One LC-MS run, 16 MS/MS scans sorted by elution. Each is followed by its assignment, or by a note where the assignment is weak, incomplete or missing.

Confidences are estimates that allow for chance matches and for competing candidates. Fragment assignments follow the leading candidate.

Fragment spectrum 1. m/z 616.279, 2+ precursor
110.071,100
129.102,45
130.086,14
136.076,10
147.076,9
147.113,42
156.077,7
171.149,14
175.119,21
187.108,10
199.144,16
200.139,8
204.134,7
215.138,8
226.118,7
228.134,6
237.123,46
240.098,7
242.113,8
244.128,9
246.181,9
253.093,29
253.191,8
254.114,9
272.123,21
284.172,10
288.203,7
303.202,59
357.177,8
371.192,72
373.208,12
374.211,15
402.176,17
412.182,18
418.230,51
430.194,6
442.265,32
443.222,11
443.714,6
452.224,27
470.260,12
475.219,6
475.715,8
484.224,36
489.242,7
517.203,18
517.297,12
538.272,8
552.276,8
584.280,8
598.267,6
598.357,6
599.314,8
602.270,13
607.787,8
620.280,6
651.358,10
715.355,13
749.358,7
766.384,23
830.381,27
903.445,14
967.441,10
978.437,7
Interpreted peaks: 147.113 = y1 +K, 284.172 = y2 +H, 602.270 = y5 +GM[Oxidation]N, 715.355 = y6 +I, 830.381 = y7 +D, 967.441 = y8 +H, 484.224 = y8(2+), 402.176 = b3 +TYH, 517.203 = b4 +D, 129.102 = y1-H2O, 130.086 = y1-NH3, 538.272 = y5-CH4SO, 651.358 = y6-CH4SO, 766.384 = y7-CH4SO, 903.445 = y8-CH4SO, 452.224 = y8-CH4SO(2+), 475.219 = y8-H2O(2+), 475.715 = y8-NH3(2+), 237.123 = a2, 584.280 = p-CH4SO(2+), 110.071 = H immonium, 136.076 = Y immonium
Proposed peptides: {"TYHDIGM[Oxidation]NHK": "high"}
Bonds covered: 6 of 9
From protein: Protein NDRG1 (NDRG1, Q3SYX0)
Precursor neutral mass: 1230.543 Da
Termini: one end was not made by the enzyme

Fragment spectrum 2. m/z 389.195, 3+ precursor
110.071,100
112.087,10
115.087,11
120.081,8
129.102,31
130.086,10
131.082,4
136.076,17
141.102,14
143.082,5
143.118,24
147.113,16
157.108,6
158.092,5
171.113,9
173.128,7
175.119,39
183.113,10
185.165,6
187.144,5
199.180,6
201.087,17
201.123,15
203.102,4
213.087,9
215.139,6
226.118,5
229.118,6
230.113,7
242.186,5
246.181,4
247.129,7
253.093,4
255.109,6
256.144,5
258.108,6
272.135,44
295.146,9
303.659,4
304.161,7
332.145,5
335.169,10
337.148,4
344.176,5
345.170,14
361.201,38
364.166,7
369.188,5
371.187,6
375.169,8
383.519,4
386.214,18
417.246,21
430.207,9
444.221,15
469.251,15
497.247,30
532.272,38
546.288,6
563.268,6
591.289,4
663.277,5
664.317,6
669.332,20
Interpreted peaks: 175.119 = y1 +R, 304.161 = y2 +E, 417.246 = y3 +L, 532.272 = y4 +D, 669.332 = y5 +H, 335.169 = y5(2+), 272.135 = b2 +RD, 369.188 = b3 +P, 497.247 = b4 +Q, 375.169 = b6(2+) +HD, 157.108 = y1-H2O, 158.092 = y1-NH3, 255.109 = b2-NH3, 469.251 = a4, 383.519 = p-NH3(3+), 201.123 = internal DL-CO, 213.087 = internal DP, 226.118 = internal PQ, 229.118 = internal DL, 253.093 = internal HD, 591.289 = internal PQHDL, 110.071 = H immonium, 112.087 = R-NH3 immonium
Proposed peptides: {"RDPQHDLER": "high"}
Bonds covered: 7 of 8
From protein: Cytochrome b-c1 complex subunit Rieske, mitochondrial (UQCRFS1, P13272)
Precursor neutral mass: 1164.563 Da
Termini: one end was not made by the enzyme

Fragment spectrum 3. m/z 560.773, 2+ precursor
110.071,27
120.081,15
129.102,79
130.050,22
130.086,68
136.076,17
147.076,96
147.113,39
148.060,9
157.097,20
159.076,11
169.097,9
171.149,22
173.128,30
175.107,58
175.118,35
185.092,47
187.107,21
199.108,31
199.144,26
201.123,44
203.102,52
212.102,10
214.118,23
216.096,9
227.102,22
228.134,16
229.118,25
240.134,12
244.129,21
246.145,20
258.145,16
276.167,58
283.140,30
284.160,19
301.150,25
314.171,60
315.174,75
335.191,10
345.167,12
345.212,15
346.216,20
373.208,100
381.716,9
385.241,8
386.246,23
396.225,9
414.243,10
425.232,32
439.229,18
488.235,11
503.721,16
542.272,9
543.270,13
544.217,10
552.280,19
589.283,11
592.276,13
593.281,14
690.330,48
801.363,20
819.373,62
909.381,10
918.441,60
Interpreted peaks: 147.113 = y1 +K, 373.208 = y3 +PE, 488.235 = y4 +D, 589.283 = y5 +T, 690.330 = y6 +T, 819.373 = y7 +E, 918.441 = y8 +V, 203.102 = b2 +TT, 129.102 = y1-H2O, 130.086 = y1-NH3, 258.145 = y2-H2O, 801.363 = y7-H2O, 185.092 = b2-H2O, 284.160 = b3-H2O, 175.107 = a2
Proposed peptides: {"TTVETTDPEK": "high"}
Bonds covered: 7 of 9
From protein: Rab GDP dissociation inhibitor alpha (GDI1, P21856)
Precursor neutral mass: 1119.531 Da
Termini: one end was not made by the enzyme

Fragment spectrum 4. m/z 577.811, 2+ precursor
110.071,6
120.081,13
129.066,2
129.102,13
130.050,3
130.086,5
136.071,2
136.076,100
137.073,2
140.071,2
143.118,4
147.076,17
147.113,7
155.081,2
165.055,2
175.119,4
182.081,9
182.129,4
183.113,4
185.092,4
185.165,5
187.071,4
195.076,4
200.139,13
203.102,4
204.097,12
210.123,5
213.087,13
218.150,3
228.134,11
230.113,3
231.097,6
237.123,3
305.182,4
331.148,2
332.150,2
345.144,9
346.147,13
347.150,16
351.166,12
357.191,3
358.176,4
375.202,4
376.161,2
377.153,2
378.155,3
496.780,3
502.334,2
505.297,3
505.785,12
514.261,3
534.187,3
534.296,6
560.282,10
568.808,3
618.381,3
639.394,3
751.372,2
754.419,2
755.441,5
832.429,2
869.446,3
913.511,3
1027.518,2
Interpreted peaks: 147.113 = y1 +K, 218.150 = y2 +A, 305.182 = y3 +S, 505.297 = y5 +TV, 618.381 = y6 +L, 755.441 = y7 +H, 913.511 = y9 +GT, 505.785 = y10(2+) +P, 534.296 = y11(2+) +G, 751.372 = b8, 129.102 = y1-H2O, 130.086 = y1-NH3, 200.139 = y2-H2O, 496.780 = y10-H2O(2+), 832.429 = b9-H2O, 568.808 = p-H2O(2+), 110.071 = H immonium
Proposed peptides: {"SGPGTHLTVSAK": "high"}
Bonds covered: 10 of 11
Precursor neutral mass: 1153.607 Da

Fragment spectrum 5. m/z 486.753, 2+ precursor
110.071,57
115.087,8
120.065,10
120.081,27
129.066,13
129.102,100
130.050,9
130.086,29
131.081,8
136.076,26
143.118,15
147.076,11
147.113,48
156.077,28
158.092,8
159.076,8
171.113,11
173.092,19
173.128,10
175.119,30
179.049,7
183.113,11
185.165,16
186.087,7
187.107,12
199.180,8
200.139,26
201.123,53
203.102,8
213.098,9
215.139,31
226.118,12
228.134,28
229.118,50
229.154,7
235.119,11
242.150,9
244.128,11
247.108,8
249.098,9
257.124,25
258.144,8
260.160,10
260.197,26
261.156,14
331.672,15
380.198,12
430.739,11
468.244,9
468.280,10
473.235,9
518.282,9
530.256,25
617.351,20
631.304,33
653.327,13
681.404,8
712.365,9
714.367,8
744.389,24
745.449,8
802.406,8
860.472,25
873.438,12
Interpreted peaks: 147.113 = y1 +K, 261.156 = y2 +N, 473.235 = y4 +PD, 530.256 = y5 +G, 631.304 = y6 +T, 744.389 = y7 +I, 873.438 = y8 +E, 229.118 = b2 +VE, 129.102 = y1-H2O, 130.086 = y1-NH3, 244.128 = y2-NH3, 201.123 = a2
Proposed peptides: {"VEITGPDNK": "high"}
Bonds covered: 7 of 8
From protein: RNP24 (TMED2, C3V9V7)
Precursor neutral mass: 971.491 Da
Termini: one end was not made by the enzyme

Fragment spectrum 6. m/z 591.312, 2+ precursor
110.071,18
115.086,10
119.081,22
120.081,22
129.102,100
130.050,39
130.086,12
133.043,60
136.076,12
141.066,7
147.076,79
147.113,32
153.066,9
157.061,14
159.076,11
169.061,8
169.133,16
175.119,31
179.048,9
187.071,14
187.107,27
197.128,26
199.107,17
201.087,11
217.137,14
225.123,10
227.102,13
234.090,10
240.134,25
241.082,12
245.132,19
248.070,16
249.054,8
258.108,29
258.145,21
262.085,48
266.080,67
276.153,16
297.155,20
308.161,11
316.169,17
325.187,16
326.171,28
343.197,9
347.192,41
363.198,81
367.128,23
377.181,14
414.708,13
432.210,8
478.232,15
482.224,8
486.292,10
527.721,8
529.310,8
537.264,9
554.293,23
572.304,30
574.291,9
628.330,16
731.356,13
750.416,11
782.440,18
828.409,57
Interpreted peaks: 147.076 = y1 +Q, 432.210 = y4 +VGE, 628.330 = y6 +PV, 258.145 = b2 +KE, 554.293 = b5 +PAQ, 750.416 = b7 +PV, 130.050 = y1-NH3, 258.108 = y2-H2O, 240.134 = b2-H2O, 537.264 = b5-NH3, 297.155 = internal PAQ, 325.187 = internal QPV
Proposed peptides: {"KEPAQPVVGEQ": "high"}
Bonds covered: 4 of 10
From protein: Protein 4.1 (EPB41L2, A0A3Q1LWK1)
Precursor neutral mass: 1180.609 Da
Termini: one end was not made by the enzyme

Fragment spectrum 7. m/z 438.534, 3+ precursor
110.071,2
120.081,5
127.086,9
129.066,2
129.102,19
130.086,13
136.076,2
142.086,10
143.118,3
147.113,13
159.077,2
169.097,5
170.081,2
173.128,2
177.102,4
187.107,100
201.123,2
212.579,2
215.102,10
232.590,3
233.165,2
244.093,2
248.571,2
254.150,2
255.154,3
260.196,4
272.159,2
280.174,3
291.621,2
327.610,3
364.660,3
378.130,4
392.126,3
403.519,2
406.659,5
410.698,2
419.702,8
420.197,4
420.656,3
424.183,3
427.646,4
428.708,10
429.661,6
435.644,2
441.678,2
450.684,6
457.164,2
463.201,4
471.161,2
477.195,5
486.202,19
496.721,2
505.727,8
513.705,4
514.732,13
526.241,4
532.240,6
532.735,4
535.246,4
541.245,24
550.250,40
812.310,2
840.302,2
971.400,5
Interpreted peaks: 147.113 = y1 +K, 260.196 = y2 +L, 514.732 = y10(2+), 550.250 = y11(2+) +A, 215.102 = b2 +DV, 129.102 = y1-H2O, 130.086 = y1-NH3, 505.727 = y10-H2O(2+), 541.245 = y11-H2O(2+), 187.107 = a2, 129.066 = internal AG, 159.077 = internal AS, 254.150 = internal SAL-H2O, 272.159 = internal SAL
Proposed peptides: {"DVAGDASESALLK with a calcium ion in place of two protons (+37.947 Da); the site is not settled": "low"}
Precursor neutral mass: 1312.580 Da

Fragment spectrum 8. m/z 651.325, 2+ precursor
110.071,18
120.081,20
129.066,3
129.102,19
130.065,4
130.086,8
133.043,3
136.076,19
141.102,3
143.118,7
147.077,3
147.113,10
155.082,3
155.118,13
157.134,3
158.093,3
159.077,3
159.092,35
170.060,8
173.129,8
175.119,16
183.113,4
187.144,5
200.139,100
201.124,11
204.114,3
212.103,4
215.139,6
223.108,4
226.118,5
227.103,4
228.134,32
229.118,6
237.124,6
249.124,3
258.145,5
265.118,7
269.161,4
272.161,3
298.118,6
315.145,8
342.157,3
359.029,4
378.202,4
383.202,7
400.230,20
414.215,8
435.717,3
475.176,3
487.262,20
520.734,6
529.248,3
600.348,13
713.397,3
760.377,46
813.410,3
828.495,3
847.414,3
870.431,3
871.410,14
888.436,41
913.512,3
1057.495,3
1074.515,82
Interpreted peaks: 175.119 = y1 +R, 400.230 = y3 +PQ, 487.262 = y4 +S, 600.348 = y5 +L, 760.377 = y6 +C[Carbamidomethyl], 888.436 = y7 +Q, 1074.515 = y8 +W, 228.134 = b2 +[Carbamidomethyl]-GI, 414.215 = b3 +W, 158.093 = y1-NH3, 383.202 = y3-NH3, 870.431 = y7-H2O, 871.410 = y7-NH3, 435.717 = y7-H2O(2+), 1057.495 = y8-NH3, 529.248 = y8-NH3(2+), 200.139 = a2, 173.129 = internal LS-CO, 183.113 = internal LS-H2O, 201.124 = internal LS, 226.118 = internal PQ, 315.145 = internal WQ, 475.176 = internal WQC[Carbamidomethyl], 133.043 = C(cam) immonium, 159.092 = W immonium
Proposed peptides: {"[Carbamidomethyl]-GIWQC[Carbamidomethyl]LSPQR": "medium"}
Precursor neutral mass: 1300.635 Da

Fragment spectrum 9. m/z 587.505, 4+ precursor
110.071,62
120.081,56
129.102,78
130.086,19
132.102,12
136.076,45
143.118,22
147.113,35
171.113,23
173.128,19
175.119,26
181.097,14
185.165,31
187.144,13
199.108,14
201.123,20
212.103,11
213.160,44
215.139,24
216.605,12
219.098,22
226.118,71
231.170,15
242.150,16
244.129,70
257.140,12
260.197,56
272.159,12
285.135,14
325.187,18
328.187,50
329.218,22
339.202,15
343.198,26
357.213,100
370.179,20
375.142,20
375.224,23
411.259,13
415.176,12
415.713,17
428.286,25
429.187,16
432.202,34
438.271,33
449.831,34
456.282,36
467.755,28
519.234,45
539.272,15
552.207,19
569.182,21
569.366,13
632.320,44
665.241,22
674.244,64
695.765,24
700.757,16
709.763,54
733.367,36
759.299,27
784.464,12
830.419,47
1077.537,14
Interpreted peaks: 175.119 = y1 +R, 432.202 = y3 +PC[Carbamidomethyl], 216.605 = y3(2+), 519.234 = y4 +S, 632.320 = y5 +L, 733.367 = y6 +T, 830.419 = y7 +P, 415.713 = y7(2+), 285.135 = b2 +HF, 429.187 = b4 +SG, 552.207 = b10(2+), 674.244 = b12(2+) +ED, 709.763 = b13(2+) +A, 759.299 = b14(2+) +V, 415.176 = y3-NH3, 665.241 = b12-H2O(2+), 700.757 = b13-H2O(2+), 257.140 = a2, 411.259 = internal VPTL, 110.071 = H immonium, 120.081 = F immonium, 136.076 = Y immonium
Proposed peptides: {"HFSGLSGTYDEDAVPTLSPC[Carbamidomethyl]R and a calcium ion in place of two protons (+37.947 Da), position not fixed by the fragments": "fairly high"}
From protein: Cytochrome b-c1 complex subunit 1, mitochondrial (UQCRC1, P31800)
Precursor neutral mass: 2345.991 Da

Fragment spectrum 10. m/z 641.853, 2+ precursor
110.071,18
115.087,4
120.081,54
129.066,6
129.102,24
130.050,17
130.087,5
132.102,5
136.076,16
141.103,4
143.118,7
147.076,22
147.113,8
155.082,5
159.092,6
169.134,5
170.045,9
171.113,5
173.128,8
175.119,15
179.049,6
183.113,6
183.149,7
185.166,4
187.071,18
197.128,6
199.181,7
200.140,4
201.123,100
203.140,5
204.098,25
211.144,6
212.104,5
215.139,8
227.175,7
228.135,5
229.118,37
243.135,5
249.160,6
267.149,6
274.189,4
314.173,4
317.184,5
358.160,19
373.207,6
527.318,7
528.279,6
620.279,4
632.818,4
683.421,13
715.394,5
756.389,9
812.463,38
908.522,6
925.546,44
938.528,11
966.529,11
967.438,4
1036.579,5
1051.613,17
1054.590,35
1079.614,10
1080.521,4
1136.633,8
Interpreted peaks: 147.076 = y1 +Q, 204.098 = y2 +G, 317.184 = y3 +L, 527.318 = y5 +PI, 683.421 = y6 +R, 812.463 = y7 +E, 925.546 = y8 +I, 1054.590 = y9 +E, 229.118 = b2 +DL, 358.160 = b3 +E, 756.389 = b6 +IER, 966.529 = b8 +PI, 1079.614 = b9 +L, 1136.633 = b10 +G, 129.066 = y1-H2O, 130.050 = y1-NH3, 187.071 = y2-NH3, 908.522 = y8-NH3, 1036.579 = y9-H2O, 201.123 = a2, 938.528 = a8, 1051.613 = a9, 143.118 = internal LG-CO, 171.113 = internal LG, 183.149 = internal PI-CO, 199.181 = internal IL-CO, 211.144 = internal PI, 215.139 = internal LE-CO, 227.175 = internal IL, 243.135 = internal LE, 528.279 = internal EIER
Proposed peptides: {"DLEIERPILGQ": "high"}
Bonds covered: 8 of 10
From protein: Protein NDRG3 (NDRG3, A7MB28)
Precursor neutral mass: 1281.691 Da
Termini: one end was not made by the enzyme

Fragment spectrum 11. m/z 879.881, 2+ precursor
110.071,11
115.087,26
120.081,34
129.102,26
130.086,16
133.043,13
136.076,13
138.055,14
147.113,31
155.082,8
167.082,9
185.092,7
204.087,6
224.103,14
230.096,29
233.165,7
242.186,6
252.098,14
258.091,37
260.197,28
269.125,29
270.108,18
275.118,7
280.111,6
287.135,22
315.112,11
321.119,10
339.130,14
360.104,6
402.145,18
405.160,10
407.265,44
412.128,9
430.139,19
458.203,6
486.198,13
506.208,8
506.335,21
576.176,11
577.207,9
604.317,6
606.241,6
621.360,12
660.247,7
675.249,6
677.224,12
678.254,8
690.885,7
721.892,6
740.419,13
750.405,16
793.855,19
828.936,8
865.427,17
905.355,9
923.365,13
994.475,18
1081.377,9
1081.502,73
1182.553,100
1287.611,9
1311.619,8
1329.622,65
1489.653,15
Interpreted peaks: 147.113 = y1 +K, 260.197 = y2 +L, 407.265 = y3 +F, 506.335 = y4 +V, 621.360 = y5 +D, 750.405 = y6 +E, 865.427 = y7 +D, 994.475 = y8 +E, 1081.502 = y9 +S, 1182.553 = y10 +T, 1329.622 = y11 +F, 1489.653 = y12 +C[Carbamidomethyl], 793.855 = y13(2+) +P, 270.108 = b3 +DGP, 430.139 = b4 +C[Carbamidomethyl], 577.207 = b5 +F, 678.254 = b6 +T, 129.102 = y1-H2O, 130.086 = y1-NH3, 242.186 = y2-H2O, 1311.619 = y11-H2O, 252.098 = b3-H2O, 412.128 = b4-H2O, 660.247 = b6-H2O, 402.145 = a4, 155.082 = internal GP, 230.096 = internal PC[Carbamidomethyl]-CO, 258.091 = internal PC[Carbamidomethyl], 315.112 = internal GPC[Carbamidomethyl], 360.104 = internal DED, 405.160 = internal PC[Carbamidomethyl]F, 506.208 = internal PC[Carbamidomethyl]FT, 120.081 = F immonium, 133.043 = C(cam) immonium
Proposed peptides: {"DGPC[Carbamidomethyl]FTSEDEDVFLK": "high"}
Bonds covered: 13 of 14
From protein: Rod cGMP-specific 3',5'-cyclic phosphodiesterase subunit beta (PDE6B, P23439)
Precursor neutral mass: 1757.747 Da
Termini: one end was not made by the enzyme

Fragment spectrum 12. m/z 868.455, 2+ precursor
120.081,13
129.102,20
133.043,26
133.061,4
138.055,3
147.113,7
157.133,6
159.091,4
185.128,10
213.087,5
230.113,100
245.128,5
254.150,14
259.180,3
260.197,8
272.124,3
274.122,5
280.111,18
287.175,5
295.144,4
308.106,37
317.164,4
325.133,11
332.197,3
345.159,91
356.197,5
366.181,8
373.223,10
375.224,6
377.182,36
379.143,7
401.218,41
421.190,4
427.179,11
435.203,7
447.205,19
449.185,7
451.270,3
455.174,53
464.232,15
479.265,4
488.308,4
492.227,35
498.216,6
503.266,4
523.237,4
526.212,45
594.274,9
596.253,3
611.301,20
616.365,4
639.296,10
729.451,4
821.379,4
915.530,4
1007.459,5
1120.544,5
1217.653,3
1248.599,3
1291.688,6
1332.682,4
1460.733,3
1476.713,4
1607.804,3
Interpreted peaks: 147.113 = y1 +K, 260.197 = y2 +L, 375.224 = y3 +D, 488.308 = y4 +I, 616.365 = y5 +Q, 729.451 = y6 +L, 915.530 = y7 +W, 1217.653 = y10 +SSQ, 1332.682 = y11 +D, 1460.733 = y12 +Q, 1607.804 = y13 +F, 821.379 = b7, 1007.459 = b8 +W, 1120.544 = b9 +L, 1248.599 = b10 +Q, 1476.713 = b12 +ID, 129.102 = y1-H2O, 120.081 = F immonium, 159.091 = W immonium
Proposed peptides: {"KFQDSSQWLQIDLK": "fairly high"}
Bonds covered: 11 of 13
From protein: Retinoschisin (RS1, F1MPS1)
Precursor neutral mass: 1734.895 Da
Termini: one end was not made by the enzyme

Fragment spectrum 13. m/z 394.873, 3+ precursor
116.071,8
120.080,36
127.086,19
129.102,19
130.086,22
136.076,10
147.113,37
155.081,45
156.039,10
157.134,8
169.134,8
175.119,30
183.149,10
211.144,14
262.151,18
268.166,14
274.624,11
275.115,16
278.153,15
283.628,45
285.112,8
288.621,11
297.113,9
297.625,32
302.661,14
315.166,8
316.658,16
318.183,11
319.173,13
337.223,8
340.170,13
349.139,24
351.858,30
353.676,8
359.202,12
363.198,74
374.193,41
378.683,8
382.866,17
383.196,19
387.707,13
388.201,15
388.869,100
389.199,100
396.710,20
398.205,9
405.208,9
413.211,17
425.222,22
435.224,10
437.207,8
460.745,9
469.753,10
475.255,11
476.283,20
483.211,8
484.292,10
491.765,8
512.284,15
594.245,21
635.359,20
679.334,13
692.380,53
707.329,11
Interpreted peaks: 175.119 = y1 +R, 262.151 = y2 +S, 363.198 = y3 +T, 476.283 = y4 +I, 378.683 = y6(2+) +E[Cation:Ca]L, 435.224 = y7(2+) +L, 491.765 = y8(2+) +I, 351.858 = y9(3+) +A, 594.245 = b5, 707.329 = b6 +L, 679.334 = a6, 388.869 = p-H2O(3+), 389.199 = p-NH3(3+)
Proposed peptides: {"EAILELITSR and a calcium ion in place of two protons (+37.947 Da), position not fixed by the fragments": "fairly high"}
From protein: Annexin A6 (ANXA6, P79134)
Precursor neutral mass: 1181.597 Da

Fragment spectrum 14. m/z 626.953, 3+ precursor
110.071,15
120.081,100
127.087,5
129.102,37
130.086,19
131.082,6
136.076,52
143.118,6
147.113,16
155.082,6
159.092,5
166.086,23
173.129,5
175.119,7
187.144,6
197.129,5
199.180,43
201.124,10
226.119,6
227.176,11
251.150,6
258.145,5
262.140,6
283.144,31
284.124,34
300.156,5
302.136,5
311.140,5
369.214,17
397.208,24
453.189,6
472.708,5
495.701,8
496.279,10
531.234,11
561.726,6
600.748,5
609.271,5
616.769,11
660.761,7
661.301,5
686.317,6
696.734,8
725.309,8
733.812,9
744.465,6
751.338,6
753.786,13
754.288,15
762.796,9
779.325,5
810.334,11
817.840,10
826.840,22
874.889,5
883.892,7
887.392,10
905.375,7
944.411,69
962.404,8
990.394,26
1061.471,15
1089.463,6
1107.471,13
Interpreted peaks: 147.113 = y1 +K, 262.140 = y2 +D, 686.317 = y5 +NFY, 733.812 = y12(2+), 826.840 = y14(2+) +AD, 227.176 = b2 +LL, 129.102 = y1-H2O, 130.086 = y1-NH3, 817.840 = y14-H2O(2+), 496.279 = b5-H2O, 199.180 = a2, 300.156 = internal LAD, 120.081 = F immonium, 136.076 = Y immonium
Proposed peptides: {"LLADTDGLNLENFYDK with a calcium ion in place of two protons (+37.947 Da) (unlocalised)": "low"}
Precursor neutral mass: 1877.837 Da

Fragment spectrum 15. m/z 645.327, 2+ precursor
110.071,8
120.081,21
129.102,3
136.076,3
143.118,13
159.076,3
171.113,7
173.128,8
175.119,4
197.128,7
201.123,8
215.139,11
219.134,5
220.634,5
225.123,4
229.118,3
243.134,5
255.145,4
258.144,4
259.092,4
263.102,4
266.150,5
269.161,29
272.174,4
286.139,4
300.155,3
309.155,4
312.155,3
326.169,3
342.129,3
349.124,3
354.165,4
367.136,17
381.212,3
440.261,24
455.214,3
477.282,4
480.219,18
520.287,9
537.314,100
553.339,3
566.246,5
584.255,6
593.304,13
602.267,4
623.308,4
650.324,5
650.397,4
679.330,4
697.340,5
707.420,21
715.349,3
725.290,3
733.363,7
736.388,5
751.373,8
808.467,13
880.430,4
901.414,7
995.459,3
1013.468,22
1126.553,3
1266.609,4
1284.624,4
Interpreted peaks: 219.134 = y2 +LS, 243.134 = b2 +EL, 602.267 = b5 +EET, 715.349 = b6 +L, 901.414 = b8 +AD, 201.123 = y2-H2O, 258.144 = y3-H2O, 225.123 = b2-H2O, 354.165 = b3-H2O, 584.255 = b5-H2O, 697.340 = b6-H2O, 215.139 = a2
Proposed peptides: {"ELEETLADLGLS": "fairly high"}
Bonds covered: 5 of 11
From protein: Retinal-specific phospholipid-transporting ATPase ABCA4 (ABCA4, F1MWM0)
Precursor neutral mass: 1288.639 Da
Termini: one end was not made by the enzyme

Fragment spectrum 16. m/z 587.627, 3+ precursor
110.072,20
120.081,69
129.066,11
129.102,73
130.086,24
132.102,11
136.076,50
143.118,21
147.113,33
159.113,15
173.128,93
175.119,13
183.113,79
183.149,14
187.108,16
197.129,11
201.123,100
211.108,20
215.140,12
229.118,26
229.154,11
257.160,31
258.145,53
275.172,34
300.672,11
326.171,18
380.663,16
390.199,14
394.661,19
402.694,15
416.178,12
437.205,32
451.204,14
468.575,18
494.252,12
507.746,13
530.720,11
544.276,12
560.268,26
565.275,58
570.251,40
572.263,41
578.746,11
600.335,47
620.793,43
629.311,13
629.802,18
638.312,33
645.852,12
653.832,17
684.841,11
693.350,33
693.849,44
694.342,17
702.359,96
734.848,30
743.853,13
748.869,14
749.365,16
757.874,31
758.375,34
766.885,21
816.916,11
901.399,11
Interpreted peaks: 147.113 = y1 +K, 275.172 = y2 +Q, 390.199 = y3 +D, 600.335 = y5 +PI, 300.672 = y5(2+), 653.832 = y11(2+), 702.359 = y12(2+) +P, 468.575 = y12(3+), 766.885 = y13(2+) +E, 229.118 = b2 +EV, 129.102 = y1-H2O, 130.086 = y1-NH3, 257.160 = y2-H2O, 258.145 = y2-NH3, 693.350 = y12-H2O(2+), 693.849 = y12-NH3(2+), 757.874 = y13-H2O(2+), 211.108 = b2-H2O, 437.205 = b4-H2O, 901.399 = b8-H2O, 201.123 = a2, 326.171 = internal VEP, 758.375 = y13-H2O(2+)+i
Proposed peptides: {"EVEPALELLEPIDQK + a calcium ion in place of two protons (+37.947 Da) (site open)": "fairly high"}
From protein: Rab GDP dissociation inhibitor alpha (GDI1, P21856)
Precursor neutral mass: 1759.859 Da

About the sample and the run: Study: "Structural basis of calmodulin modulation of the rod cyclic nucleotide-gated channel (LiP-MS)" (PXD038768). This one is from Bos taurus. Experimental condition: material: rod outer segment membranes. Proteolysis was carried out with trypsin. Recorded with HCD fragmentation (instrument: Orbitrap Exploris 480).